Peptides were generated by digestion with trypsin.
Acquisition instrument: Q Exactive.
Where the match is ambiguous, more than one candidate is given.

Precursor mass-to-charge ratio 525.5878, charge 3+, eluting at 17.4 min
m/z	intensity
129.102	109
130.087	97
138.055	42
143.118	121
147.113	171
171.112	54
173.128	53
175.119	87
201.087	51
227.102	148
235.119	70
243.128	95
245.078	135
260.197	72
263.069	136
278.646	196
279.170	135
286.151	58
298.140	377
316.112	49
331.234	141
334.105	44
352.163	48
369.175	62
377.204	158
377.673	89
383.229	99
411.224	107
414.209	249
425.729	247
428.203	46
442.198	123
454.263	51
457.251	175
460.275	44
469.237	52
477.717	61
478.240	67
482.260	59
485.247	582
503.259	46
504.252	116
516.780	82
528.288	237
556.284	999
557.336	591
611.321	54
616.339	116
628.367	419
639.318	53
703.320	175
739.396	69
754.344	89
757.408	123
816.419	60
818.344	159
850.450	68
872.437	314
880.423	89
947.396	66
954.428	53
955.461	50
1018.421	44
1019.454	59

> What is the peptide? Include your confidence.
REQAAM[Oxidation]DEAPEAIK (99%)

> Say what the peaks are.
147.11 = y1, 260.20 = y2, 331.23 = y3, 460.28 = y4, 279.17 = y5²⁺, 628.37 = y6, 757.41 = y7, 872.44 = y8, 286.15 = b2, 414.21 = b3, 485.25 = b4, 243.13 = b4²⁺, 556.28 = b5, 278.65 = b5²⁺, 703.32 = b6, 352.16 = b6²⁺, 818.34 = b7, 947.40 = b8, 1018.42 = b9, 129.10 = y1-H2O, 130.09 = y1-NH3, 739.40 = y7-H2O, 639.32 = b6-CH4SO, 754.34 = b7-CH4SO, 954.43 = b9-CH4SO, 457.25 = a4, 528.29 = a5, 504.25 = parent-CH4SO³⁺, 201.09 = internal EA, 227.10 = internal PE, 245.08 = internal DE, 263.07 = internal M[Oxidation]D, 298.14 = internal EAP, 316.11 = internal DEA, 334.11 = internal AM[Oxidation]D, 369.18 = internal APEA, 411.22 = internal PEAI

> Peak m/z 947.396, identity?
m/z: 947.396 | Ion: b8 | Description: the first 8 residues (REQAAMDE), charge 1+